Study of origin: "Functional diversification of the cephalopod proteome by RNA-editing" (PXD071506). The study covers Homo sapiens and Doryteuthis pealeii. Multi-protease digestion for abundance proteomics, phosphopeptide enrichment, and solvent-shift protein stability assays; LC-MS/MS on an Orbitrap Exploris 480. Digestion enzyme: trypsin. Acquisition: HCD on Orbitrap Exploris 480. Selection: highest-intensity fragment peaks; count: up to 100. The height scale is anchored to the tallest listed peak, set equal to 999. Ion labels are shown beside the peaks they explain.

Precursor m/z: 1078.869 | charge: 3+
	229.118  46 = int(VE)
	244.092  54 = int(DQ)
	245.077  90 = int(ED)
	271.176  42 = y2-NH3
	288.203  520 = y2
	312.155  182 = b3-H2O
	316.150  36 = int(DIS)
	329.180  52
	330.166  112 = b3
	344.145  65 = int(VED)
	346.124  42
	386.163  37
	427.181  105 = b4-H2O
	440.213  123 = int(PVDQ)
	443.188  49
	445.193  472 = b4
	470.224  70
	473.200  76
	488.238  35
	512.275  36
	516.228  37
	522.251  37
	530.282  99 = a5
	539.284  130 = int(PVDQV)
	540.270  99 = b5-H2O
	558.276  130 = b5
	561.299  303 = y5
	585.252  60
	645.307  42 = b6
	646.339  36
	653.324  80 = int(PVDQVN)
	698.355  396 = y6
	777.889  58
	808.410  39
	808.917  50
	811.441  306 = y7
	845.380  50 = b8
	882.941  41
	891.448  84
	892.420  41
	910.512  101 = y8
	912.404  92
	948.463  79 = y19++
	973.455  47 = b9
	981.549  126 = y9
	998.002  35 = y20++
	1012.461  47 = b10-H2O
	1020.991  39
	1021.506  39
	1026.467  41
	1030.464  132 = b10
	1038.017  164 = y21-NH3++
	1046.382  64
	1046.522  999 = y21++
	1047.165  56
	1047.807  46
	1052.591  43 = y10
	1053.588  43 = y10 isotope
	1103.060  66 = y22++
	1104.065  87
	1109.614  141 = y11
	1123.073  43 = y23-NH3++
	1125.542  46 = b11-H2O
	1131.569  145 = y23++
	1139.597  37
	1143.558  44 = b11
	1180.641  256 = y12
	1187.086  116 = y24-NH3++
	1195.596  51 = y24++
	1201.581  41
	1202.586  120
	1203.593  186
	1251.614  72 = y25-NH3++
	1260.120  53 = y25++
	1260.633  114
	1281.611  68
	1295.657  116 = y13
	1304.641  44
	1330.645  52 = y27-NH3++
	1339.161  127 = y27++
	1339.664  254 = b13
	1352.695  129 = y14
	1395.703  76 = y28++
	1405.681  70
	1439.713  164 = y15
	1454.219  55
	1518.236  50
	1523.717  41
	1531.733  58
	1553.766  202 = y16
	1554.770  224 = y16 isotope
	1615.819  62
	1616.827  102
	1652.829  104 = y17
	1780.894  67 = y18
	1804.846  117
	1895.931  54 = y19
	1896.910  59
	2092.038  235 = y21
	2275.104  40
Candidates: {"TVEDISAEQGIPVDQVNSGDAGAAVIHGTDLR": "99%"}
Mods: none
Theoretical neutral mass: 3233.5800 Da